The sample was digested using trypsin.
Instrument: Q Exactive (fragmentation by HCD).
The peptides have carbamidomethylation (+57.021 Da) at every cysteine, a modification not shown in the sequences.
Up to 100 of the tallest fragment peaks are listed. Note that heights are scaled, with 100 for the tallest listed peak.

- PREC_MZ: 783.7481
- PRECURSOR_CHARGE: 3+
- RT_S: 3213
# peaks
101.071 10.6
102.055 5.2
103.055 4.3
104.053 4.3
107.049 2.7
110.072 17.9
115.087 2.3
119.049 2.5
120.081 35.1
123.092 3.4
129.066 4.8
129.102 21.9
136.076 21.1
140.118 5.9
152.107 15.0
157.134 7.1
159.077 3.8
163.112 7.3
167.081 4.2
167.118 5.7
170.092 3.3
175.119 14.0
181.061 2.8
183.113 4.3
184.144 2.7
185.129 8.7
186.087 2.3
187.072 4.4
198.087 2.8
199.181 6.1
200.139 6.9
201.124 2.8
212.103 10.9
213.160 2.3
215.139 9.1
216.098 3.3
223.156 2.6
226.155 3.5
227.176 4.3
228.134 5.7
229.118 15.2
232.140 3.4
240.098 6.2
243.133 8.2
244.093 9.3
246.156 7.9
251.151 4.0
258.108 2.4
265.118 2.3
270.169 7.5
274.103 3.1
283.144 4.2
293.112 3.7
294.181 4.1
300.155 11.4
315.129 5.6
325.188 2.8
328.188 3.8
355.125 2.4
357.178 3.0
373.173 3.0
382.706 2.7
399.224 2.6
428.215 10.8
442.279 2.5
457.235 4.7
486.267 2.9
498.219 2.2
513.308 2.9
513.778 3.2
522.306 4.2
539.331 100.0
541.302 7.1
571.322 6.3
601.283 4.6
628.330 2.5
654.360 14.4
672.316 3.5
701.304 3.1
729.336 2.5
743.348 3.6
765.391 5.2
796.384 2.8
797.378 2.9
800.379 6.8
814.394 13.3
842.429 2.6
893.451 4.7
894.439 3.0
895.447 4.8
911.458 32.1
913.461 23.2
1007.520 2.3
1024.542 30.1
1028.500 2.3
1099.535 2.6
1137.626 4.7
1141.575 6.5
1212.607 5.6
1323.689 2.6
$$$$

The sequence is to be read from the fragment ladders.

The uncharged mass of the precursor at m/z 783.7481 (3+) is 2348.222 Da.

Reading the y ions from the C-terminus, with water plus a proton (19.018) as the start:
y1 175.119: +156.101 = R
y2 246.156: +71.037 = A
y(n) 442.279: +196.123 = a gap (could be P + V, in either order)
y(n) 539.331: +97.052 = P
y(n) 654.360: +115.029 = D
y(n) 911.458: +257.098 = a gap (could be A + W, or C(+57.02) + P, or E + Q, in either order)
y(n) 1024.542: +113.084 = L/I
y(n) 1137.626: +113.084 = L/I
y(n) 1323.689: +186.063 = a gap (could be W, or A + D, or E + G, in either order)
Last y ion to MH+: 1025.54 = a gap, left open

In the b series, reading runs from the N-terminus and begins at a proton (1.007):
b2 185.129: +184.122 = a gap (could be A + L/I, in either order)
b3 300.155: +115.026 = D
b4 428.215: +128.060 = Q
b5 541.302: +113.087 = L/I
b6 628.330: +87.028 = S
b(n) 814.394: +186.064 = a gap (could be W, or A + D, or E + G, in either order)
b(n) 913.461: +99.067 = V
b(n) 1141.575: +228.114 = a gap (could be D + L/I, or E + V, in either order)
b(n) 1212.607: +71.032 = A

From b 913.461, y 1323.689 and the neutral mass: 113.09 = L/I
From b 1141.575, y 1323.689 and the neutral mass: 115.03 = D

So far the sequence reads (184.122 Da)DQLS(186.064 Da)VLDALL(257.098 Da)DP(196.123 Da)AR, with masses in place of the unread parts. Read L as L or I.

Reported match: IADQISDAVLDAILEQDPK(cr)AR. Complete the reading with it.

IA weighs 184.121, for the gap of 184.122.
DA weighs 186.064, for the gap of 186.064.
EQ weighs 257.101, for the gap of 257.098.
K(cr) weighs 196.121, for the gap of 196.123.
Calculated mass 2348.222 Da; observed 2348.222 Da.

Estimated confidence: 0.99
Fragment ions:
175.119: y1
246.156: y2
442.279: y3
539.331: y4
270.169: y4++
654.360: y5
911.458: y7
1024.542: y8
1137.626: y9
1323.689: y11
185.129: b2
300.155: b3
428.215: b4
541.302: b5
628.330: b6
814.394: b8
913.461: b9
1141.575: b11
1212.607: b12
522.306: y4-NH3
765.391: y6-NH3
382.706: y6-H2O++
893.451: y7-H2O
894.439: y7-NH3
1007.520: y8-NH3
167.118: b2-H2O
796.384: b8-H2O
895.447: b9-H2O
157.134: a2
159.077: internal AD-CO
183.113: internal IS-H2O
187.072: internal AD
199.181: internal IL-CO
201.124: internal IS
213.160: internal VL
215.139: internal LE-CO
216.098: internal DQ-CO
227.176: internal IL
229.118: internal LD
240.098: internal EQ-H2O
243.133: internal LE
244.093: internal DQ
258.108: internal EQ
274.103: internal SDA
294.181: internal PK(cr)
315.129: internal ADQ
328.188: internal VLD
357.178: internal DQI
373.173: internal SDAV
399.224: internal DAVL
101.071: Q immonium
102.055: E immonium